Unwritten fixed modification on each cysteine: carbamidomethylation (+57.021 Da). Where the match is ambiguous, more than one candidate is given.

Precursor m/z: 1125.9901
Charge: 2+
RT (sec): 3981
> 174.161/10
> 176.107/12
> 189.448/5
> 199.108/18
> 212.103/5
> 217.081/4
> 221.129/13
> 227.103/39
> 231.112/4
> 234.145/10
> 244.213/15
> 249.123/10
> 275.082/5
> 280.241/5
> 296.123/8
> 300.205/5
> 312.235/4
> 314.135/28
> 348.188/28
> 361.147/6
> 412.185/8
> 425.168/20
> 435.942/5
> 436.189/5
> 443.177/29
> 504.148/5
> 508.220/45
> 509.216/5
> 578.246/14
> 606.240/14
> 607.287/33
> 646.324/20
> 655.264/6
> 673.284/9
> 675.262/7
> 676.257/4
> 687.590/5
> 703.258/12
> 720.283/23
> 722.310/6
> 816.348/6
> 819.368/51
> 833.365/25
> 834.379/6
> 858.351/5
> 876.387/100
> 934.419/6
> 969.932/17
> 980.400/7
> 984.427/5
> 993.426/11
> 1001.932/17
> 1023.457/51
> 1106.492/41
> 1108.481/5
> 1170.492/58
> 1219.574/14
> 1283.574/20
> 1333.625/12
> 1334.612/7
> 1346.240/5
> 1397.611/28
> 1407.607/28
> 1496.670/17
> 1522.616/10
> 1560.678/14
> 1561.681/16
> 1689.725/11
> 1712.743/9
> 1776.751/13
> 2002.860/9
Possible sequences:
  FTPESEYNIM[+15.9949]FGPDVCGGSK (secure, 99%)
Chemical formula: C98H143N23O34S2 | Backbone bonds with an ion: 15 of 19 | Organism: Entamoeba histolytica | Residues whose order the peaks leave open: F1-T2, P3-E4, S19-K20
Marked peaks: {"199.108": "internal TP", "217.081": "internal ES", "221.129": "a2", "227.103": "internal PE", "231.112": "b2-H2O", "234.145": "y2", "249.123": "b2", "275.082": "internal CGG", "296.123": "internal PES-H2O", "314.135": "internal PES", "348.188": "y4", "443.177": "internal PESE", "508.220": "y5", "606.240": "internal PESEY", "607.287": "y6", "673.284": "b6-H2O", "720.283": "internal PESEYN", "722.310": "y7", "819.368": "y8", "876.387": "y9", "969.932": "y18-CH4SO++", "1001.932": "y18++", "1023.457": "y10", "1106.492": "y11-CH4SO", "1170.492": "y11", "1219.574": "y12-CH4SO", "1283.574": "y12", "1333.625": "y13-CH4SO", "1397.611": "y13", "1560.678": "y14", "1561.681": "y14 iso1", "1689.725": "y15", "1776.751": "y16", "2002.860": "y18"}

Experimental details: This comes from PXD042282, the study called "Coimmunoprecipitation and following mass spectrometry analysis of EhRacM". This one is from Entamoeba histolytica HM-1:IMSS. Cleaved with trypsin. Which instrument? Orbitrap Fusion Lumos.